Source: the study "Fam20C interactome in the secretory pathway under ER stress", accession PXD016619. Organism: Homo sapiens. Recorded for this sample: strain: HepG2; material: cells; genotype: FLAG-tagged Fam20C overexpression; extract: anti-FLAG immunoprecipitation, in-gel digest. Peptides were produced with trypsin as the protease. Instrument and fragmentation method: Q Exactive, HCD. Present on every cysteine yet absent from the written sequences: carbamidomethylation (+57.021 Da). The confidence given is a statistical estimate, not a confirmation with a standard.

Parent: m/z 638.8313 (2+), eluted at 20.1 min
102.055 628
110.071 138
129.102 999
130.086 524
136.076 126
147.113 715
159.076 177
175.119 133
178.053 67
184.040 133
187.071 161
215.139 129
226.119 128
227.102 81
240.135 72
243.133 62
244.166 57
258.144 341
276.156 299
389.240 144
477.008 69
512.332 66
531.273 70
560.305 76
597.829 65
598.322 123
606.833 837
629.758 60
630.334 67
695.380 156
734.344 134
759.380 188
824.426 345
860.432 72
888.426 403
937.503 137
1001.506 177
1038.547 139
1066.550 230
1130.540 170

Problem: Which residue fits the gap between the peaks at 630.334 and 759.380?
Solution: They sit 129.046 apart, and that matches glutamate (E) (residue mass 129.043).

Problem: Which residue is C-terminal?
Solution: Lysine [K].

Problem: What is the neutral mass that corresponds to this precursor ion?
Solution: Applying (m/z − 1.00728) × 2 yields 1275.648 Da.

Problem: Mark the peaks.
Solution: Imm-E at 102.055; y(1)-H2O at 129.102; y(1)-NH3 at 130.086; y(1) at 147.113; y(2)-H2O at 258.144; y(2) at 276.156; y(3) at 389.240; b(4) at 531.273; precursor-CH4SO++ at 606.833; b(5) at 630.334; b(6)-CH4SO at 695.380; b(6) at 759.380; b(7)-CH4SO at 824.426; a(7) at 860.432; b(7) at 888.426; b(8) at 1001.506; b(9)-CH4SO at 1066.550; b(9) at 1130.540

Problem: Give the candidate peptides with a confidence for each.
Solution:
1. RINM[+15.9949]VEELEK	99%

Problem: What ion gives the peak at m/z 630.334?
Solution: The identity of the m/z 630.334 peak is b(5): the first 5 residues (RINMV), charge 1+.

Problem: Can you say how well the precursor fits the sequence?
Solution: Taking 638.8319 as the calculated m/z, the error equals -1.0 ppm.

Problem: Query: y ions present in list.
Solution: y1, y2 and y3.